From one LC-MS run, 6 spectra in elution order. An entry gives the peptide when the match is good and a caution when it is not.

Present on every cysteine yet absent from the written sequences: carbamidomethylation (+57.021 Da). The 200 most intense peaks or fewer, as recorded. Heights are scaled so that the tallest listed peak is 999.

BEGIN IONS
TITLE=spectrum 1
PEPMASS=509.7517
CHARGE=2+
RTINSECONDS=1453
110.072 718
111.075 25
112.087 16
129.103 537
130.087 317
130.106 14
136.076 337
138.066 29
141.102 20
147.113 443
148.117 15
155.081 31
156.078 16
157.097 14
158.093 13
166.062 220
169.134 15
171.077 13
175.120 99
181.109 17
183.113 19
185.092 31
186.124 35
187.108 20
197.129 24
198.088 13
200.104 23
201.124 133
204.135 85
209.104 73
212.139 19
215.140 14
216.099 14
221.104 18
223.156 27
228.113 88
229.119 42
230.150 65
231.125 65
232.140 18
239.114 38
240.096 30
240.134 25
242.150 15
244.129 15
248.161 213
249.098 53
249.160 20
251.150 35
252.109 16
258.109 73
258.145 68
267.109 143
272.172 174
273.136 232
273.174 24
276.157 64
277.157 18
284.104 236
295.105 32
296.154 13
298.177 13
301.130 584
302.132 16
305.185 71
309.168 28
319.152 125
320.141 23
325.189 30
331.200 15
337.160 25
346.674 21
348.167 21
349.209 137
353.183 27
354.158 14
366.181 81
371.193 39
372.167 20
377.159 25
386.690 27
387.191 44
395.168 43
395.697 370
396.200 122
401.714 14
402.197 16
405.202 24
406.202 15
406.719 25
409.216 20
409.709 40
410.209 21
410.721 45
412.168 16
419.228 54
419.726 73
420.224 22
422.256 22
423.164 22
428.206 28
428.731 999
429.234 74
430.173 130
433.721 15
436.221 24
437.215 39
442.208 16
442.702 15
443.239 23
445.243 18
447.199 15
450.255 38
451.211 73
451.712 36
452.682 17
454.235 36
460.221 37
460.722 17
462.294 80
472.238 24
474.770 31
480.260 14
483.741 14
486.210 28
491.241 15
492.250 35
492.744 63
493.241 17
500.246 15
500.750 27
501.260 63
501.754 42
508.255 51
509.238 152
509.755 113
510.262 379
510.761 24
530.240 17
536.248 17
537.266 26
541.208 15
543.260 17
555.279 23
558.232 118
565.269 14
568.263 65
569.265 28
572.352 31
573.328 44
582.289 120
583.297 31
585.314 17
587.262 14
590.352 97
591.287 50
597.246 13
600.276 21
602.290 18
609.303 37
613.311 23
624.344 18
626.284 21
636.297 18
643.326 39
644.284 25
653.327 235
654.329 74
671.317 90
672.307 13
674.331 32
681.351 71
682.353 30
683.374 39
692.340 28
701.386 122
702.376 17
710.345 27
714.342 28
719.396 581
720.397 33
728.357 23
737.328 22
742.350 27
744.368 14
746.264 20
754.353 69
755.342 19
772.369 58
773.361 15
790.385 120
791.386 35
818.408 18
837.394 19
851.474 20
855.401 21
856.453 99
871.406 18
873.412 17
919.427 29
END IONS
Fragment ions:
mz,ion
147.113,y1
204.135,y2
305.185,y3
419.228,y4
582.289,y5
653.327,y6
790.385,y7
395.697,y7(2+)
919.427,y8
460.221,y8(2+)
366.181,b3
437.215,b4
600.276,b5
129.103,y1-H2O
130.087,y1-NH3
186.124,y2-H2O
187.108,y2-NH3
402.197,y4-NH3
565.269,y5-NH3
636.297,y6-NH3
772.369,y7-H2O
773.361,y7-NH3
386.690,y7-H2O(2+)
451.211,y8-H2O(2+)
348.167,b3-H2O
201.124,a2
500.750,p-H2O(2+)
509.755,p(2+)
372.167,int HAY
486.210,int HAYN
110.072,immonium H
136.076,immonium Y
111.075,immonium H+i
130.106,y1-H2O+i
148.117,y1+i
396.200,y7(2+)+i
451.712,y8-H2O(2+)+i
460.722,y8(2+)+i
583.297,y5+i
654.329,y6+i
791.386,y7+i
Best match: VEHAYNTGK (confidence 0.99)

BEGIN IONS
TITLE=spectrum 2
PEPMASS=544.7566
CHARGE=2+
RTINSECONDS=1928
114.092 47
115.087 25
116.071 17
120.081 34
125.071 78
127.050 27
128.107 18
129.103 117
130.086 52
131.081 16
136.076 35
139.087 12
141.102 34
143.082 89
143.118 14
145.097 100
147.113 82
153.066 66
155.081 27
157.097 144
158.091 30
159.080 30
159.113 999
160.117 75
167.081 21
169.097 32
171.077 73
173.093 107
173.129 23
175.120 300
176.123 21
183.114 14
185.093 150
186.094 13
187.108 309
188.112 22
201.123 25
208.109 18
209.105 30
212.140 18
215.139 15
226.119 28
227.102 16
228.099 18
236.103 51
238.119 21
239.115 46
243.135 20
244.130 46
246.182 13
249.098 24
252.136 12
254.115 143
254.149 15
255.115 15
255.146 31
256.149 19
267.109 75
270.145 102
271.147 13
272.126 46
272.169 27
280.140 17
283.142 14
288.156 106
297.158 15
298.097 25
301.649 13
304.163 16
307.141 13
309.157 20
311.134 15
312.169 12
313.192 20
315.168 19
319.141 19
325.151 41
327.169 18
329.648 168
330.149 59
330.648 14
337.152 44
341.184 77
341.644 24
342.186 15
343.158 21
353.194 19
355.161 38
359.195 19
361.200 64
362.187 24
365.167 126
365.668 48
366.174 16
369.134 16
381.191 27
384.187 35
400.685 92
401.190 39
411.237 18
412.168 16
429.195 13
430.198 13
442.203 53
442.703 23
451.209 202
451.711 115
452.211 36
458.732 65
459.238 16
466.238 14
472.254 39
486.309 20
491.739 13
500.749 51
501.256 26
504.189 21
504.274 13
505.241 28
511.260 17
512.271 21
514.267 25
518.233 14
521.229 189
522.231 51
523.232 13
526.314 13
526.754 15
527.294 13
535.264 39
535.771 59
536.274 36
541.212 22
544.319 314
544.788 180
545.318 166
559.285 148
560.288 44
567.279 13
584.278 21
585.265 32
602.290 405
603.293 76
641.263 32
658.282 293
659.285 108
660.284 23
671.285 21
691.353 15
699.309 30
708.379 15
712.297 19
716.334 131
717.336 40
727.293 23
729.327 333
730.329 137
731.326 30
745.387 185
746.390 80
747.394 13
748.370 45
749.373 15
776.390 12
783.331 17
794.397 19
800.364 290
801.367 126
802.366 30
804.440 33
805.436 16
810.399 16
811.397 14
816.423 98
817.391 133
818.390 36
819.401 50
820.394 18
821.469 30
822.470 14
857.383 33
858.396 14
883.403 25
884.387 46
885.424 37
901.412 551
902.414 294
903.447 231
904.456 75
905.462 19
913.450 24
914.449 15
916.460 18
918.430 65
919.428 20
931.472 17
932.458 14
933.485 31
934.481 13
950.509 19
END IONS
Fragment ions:
mz,ion
175.120,y1
361.200,y2
521.229,y3
329.648,y4(2+)
729.327,y5
365.167,y5(2+)
800.364,y6
400.685,y6(2+)
901.412,y7
451.209,y7(2+)
187.108,b2
288.156,b3
359.195,b4
158.091,y1-NH3
641.263,y4-NH3
712.297,y5-NH3
783.331,y6-NH3
883.403,y7-H2O
884.387,y7-NH3
442.203,y7-H2O(2+)
491.739,y8-H2O(2+)
169.097,b2-H2O
270.145,b3-H2O
341.184,b4-H2O
355.161,b7-H2O(2+)
159.113,a2
115.087,int AA-CO
143.082,int AA
145.097,int TA-CO
155.081,int TA-H2O
173.093,int TA
173.129,int VT-CO
183.114,int VT-H2O
201.123,int VT
209.105,int AH
226.119,int TAA-H2O
244.130,int TAA
280.140,int AAH
298.097,int HC
369.134,int AHC
381.191,int TAAH
160.117,a2+i
176.123,y1+i
188.112,b2+i
271.147,b3-H2O+i
330.149,y4(2+)+i
330.648,y4(2+)+2i
342.186,b4-H2O+i
365.668,y5(2+)+i
401.190,y6(2+)+i
442.703,y7-H2O(2+)+i
451.711,y7(2+)+i
452.211,y7(2+)+2i
522.231,y3+i
523.232,y3+2i
730.329,y5+i
731.326,y5+2i
801.367,y6+i
802.366,y6+2i
902.414,y7+i
Best match: SVTAAHCWR picked at isotope +1 (confidence 0.90)

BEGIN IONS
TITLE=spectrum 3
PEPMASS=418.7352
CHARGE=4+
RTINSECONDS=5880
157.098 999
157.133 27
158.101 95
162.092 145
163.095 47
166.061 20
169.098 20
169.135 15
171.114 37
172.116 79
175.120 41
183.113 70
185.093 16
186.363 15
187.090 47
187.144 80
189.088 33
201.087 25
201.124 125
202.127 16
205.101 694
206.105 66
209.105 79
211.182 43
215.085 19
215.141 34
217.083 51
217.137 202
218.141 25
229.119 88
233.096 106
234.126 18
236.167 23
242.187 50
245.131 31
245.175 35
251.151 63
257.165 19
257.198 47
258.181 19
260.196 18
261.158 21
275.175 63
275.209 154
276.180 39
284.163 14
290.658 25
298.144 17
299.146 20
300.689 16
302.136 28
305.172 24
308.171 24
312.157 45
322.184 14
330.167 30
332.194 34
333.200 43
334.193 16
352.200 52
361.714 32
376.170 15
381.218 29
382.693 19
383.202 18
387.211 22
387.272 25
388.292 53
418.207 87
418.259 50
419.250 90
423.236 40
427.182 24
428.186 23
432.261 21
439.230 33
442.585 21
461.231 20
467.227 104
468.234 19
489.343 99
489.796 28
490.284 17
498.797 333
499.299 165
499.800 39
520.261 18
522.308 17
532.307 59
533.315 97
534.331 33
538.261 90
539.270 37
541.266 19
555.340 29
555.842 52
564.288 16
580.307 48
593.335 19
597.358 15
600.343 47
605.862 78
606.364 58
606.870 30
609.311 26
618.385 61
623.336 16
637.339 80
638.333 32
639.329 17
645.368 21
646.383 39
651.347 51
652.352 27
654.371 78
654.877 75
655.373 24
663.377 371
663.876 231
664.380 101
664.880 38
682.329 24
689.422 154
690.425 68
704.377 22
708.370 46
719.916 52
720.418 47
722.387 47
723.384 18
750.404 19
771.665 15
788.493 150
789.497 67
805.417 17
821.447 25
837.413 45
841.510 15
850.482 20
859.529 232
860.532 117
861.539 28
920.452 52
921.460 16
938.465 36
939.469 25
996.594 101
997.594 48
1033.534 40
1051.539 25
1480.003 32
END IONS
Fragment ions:
mz,ion
275.209,y2
388.292,y3
489.343,y4
245.175,y4(2+)
618.385,y5
689.422,y6
788.493,y7
859.529,y8
996.594,y9
498.797,y9(2+)
555.340,y10(2+)
605.862,y11(2+)
663.377,y12(2+)
442.585,y12(3+)
332.194,y12(4+)
719.916,y13(2+)
233.096,b2
257.198,y2-H2O
258.181,y2-NH3
236.167,y4-H2O(2+)
300.689,y5-H2O(2+)
841.510,y8-H2O
489.796,y9-H2O(2+)
490.284,y9-NH3(2+)
654.371,y12-H2O(2+)
215.085,b2-H2O
205.101,a2
302.136,int AET
308.171,int HAV
312.157,int LDT-H2O
330.167,int LDT
352.200,int TLH
423.236,int TLHA
467.227,int DTLH
206.105,a2+i
468.234,int DTLH+i
499.299,y9(2+)+i
499.800,y9(2+)+2i
555.842,y10(2+)+i
606.364,y11(2+)+i
606.870,y11(2+)+2i
654.877,y12-H2O(2+)+i
655.373,y12-H2O(2+)+2i
663.876,y12(2+)+i
664.380,y12(2+)+2i
664.880,y12(2+)+3i
690.425,y6+i
720.418,y13(2+)+i
789.497,y7+i
860.532,y8+i
861.539,y8+2i
997.594,y9+i
Best match: TMLDTLHAVAETLKK picked at isotope +1 (confidence 0.99)

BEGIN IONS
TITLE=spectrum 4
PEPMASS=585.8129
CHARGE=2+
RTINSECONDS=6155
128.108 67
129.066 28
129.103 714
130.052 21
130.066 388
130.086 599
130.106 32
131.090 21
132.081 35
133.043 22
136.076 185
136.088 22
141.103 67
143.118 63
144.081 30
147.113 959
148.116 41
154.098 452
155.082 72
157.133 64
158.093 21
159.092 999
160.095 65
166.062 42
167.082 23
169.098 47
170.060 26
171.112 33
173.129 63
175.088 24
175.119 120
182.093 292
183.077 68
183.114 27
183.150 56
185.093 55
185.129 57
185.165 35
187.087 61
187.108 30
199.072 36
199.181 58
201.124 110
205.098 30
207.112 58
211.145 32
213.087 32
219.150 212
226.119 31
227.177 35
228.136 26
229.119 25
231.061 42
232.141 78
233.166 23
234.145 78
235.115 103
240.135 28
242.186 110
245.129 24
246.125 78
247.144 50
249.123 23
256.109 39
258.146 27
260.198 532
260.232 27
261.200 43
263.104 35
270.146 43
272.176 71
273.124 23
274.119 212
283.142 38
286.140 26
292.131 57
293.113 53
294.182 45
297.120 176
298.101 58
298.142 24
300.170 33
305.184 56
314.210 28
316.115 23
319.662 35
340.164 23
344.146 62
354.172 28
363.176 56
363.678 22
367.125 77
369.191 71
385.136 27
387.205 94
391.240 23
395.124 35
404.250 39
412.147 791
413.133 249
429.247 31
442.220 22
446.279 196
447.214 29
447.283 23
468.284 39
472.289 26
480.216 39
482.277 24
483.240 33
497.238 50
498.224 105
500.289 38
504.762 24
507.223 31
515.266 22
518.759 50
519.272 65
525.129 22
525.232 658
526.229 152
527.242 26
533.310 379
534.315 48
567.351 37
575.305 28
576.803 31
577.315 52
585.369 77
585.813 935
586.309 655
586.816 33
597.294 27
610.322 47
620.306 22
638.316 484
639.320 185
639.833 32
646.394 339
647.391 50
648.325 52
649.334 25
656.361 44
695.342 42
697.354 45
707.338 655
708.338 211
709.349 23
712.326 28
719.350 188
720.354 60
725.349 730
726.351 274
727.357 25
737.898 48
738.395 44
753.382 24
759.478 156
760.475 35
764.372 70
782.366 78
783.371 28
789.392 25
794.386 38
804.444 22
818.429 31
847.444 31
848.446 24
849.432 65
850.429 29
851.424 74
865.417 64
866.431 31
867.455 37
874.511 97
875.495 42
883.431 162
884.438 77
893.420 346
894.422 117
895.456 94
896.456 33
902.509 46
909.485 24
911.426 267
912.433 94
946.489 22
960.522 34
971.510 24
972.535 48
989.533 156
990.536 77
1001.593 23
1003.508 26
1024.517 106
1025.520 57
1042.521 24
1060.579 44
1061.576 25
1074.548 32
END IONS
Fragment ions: none
Best match: no confident match

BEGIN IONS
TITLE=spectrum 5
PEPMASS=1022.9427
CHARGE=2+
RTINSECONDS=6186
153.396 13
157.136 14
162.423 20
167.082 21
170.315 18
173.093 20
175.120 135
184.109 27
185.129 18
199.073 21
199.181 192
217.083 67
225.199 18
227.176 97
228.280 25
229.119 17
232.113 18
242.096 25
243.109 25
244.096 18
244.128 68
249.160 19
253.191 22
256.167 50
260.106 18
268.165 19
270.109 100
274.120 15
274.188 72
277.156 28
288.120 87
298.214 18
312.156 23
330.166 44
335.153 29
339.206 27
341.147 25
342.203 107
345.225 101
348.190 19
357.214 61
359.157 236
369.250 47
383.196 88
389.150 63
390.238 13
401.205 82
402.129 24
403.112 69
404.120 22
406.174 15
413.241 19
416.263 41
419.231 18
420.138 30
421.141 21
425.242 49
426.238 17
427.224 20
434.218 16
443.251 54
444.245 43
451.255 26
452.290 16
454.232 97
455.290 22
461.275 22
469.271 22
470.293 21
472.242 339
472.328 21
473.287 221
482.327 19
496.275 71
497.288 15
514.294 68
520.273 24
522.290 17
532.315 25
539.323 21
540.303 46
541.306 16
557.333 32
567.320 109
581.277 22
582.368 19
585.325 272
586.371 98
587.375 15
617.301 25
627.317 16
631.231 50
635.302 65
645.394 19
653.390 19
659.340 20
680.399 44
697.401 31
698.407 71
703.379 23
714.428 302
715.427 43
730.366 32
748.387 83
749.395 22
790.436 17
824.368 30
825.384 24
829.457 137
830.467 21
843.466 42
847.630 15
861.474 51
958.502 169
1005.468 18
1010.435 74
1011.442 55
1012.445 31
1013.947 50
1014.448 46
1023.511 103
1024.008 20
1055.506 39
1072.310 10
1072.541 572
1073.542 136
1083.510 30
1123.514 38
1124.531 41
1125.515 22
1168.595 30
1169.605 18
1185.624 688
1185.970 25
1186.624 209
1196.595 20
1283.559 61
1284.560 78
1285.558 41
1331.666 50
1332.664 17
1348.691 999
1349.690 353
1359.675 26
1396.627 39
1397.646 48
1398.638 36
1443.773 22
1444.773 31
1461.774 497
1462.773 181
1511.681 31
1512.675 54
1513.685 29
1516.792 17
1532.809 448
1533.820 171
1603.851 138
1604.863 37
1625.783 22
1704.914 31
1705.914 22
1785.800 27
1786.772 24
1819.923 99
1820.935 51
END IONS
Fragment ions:
mz,ion
175.120,y1
335.153,y2
434.218,y3
581.277,y4
824.368,y6
1010.435,y8
1123.514,y9
1283.559,y10
1396.627,y11
1511.681,y12
260.106,b2
420.138,b3
242.096,b2-H2O
402.129,b3-H2O
403.112,b3-NH3
631.231,b5-NH3
232.113,a2
1013.947,p-NH3(2+)
1011.442,y8+i
1012.445,y8+2i
1014.448,p-NH3(2+)+i
1284.560,y10+i
1285.558,y10+2i
1512.675,y12+i
1513.685,y12+2i
Best match: QMCLDLCLGENEFVCR picked at isotope +1 (confidence 0.90)

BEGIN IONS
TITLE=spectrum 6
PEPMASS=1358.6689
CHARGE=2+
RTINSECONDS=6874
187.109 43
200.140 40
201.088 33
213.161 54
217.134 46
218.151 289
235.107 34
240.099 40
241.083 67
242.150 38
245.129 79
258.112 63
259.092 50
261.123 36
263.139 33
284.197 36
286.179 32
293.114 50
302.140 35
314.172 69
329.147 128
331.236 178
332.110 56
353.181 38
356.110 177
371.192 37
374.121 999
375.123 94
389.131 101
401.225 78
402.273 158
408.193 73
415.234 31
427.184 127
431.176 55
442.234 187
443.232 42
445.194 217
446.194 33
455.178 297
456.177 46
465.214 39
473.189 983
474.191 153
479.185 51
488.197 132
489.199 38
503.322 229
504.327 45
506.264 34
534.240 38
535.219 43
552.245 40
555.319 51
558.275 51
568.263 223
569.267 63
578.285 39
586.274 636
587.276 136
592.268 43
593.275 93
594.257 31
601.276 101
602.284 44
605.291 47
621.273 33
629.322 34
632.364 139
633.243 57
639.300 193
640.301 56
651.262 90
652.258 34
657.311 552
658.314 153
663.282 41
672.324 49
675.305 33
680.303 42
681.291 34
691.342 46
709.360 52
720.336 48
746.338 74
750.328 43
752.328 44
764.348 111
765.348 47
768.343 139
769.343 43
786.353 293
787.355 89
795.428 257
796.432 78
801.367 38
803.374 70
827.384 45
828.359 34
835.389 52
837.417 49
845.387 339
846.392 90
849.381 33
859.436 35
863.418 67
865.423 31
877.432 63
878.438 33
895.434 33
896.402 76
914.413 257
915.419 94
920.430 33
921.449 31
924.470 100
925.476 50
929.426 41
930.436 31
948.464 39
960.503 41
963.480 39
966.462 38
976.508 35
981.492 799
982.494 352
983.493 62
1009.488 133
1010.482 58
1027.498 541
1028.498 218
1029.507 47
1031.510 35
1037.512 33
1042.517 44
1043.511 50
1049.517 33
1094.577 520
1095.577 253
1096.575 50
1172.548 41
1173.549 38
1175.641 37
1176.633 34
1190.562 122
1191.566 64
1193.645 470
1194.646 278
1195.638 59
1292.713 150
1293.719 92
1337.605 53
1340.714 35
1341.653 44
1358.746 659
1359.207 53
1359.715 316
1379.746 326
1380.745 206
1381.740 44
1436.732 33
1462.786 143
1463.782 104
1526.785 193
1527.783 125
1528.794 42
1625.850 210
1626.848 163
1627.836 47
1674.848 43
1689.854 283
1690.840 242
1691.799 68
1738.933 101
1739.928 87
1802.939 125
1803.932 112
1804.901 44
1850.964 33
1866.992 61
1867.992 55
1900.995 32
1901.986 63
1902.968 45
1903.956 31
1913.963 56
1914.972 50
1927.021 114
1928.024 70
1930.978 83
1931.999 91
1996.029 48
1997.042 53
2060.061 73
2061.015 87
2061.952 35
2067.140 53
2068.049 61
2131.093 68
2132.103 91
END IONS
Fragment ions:
mz,ion
218.151,y2
331.236,y3
402.273,y4
503.322,y5
632.364,y6
795.428,y7
924.470,y8
981.492,y9
1094.577,y10
1193.645,y11
1292.713,y12
1379.746,y13
1526.785,y14
1689.854,y15
1802.939,y16
1930.978,y17
259.092,b2
374.121,b3
473.189,b4
586.274,b5
657.311,b6
786.353,b7
914.413,b8
1027.498,b9
1190.562,b10
1337.605,b11
200.140,y2-H2O
963.480,y9-H2O
1175.641,y11-H2O
1462.786,y14-CH4SO
1625.850,y15-CH4SO
1738.933,y16-CH4SO
1866.992,y17-CH4SO
1913.963,y17-NH3
1996.029,y18-CH4SO
241.083,b2-H2O
356.110,b3-H2O
455.178,b4-H2O
568.263,b5-H2O
639.300,b6-H2O
768.343,b7-H2O
896.402,b8-H2O
1009.488,b9-H2O
1172.548,b10-H2O
445.194,a4
558.275,a5
187.109,int SV
201.088,int AE
213.161,int VL
242.150,int QL
284.197,int VLA
286.179,int SVV
293.114,int EY
314.172,int LAE
329.147,int AEQ
353.181,int EQL-H2O
371.192,int EQL
442.234,int LAEQ
375.123,b3+i
446.194,a4+i
456.177,b4-H2O+i
474.191,b4+i
504.327,y5+i
569.267,b5-H2O+i
587.276,b5+i
640.301,b6-H2O+i
658.314,b6+i
769.343,b7-H2O+i
787.355,b7+i
796.432,y7+i
915.419,b8+i
925.476,y8+i
982.494,y9+i
983.493,y9+2i
1028.498,b9+i
1029.507,b9+2i
1095.577,y10+i
1096.575,y10+2i
1173.549,b10-H2O+i
1191.566,b10+i
1194.646,y11+i
1293.719,y12+i
1380.745,y13+i
1381.740,y13+2i
1463.782,y14-CH4SO+i
1527.783,y14+i
1528.794,y14+2i
1626.848,y15-CH4SO+i
1739.928,y16-CH4SO+i
1803.932,y16+i
1867.992,y17-CH4SO+i
1914.972,y17-NH3+i
1997.042,y18-CH4SO+i
Best match: (ac)-TDDVLAEQLYM(ox)SVVIGEYETAIAK (confidence 0.90)

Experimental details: The sample was taken from Bombyx mori. Proteolysis: trypsin. Mass spectrometer: Orbitrap Exploris 480. Fragmentation method: HCD.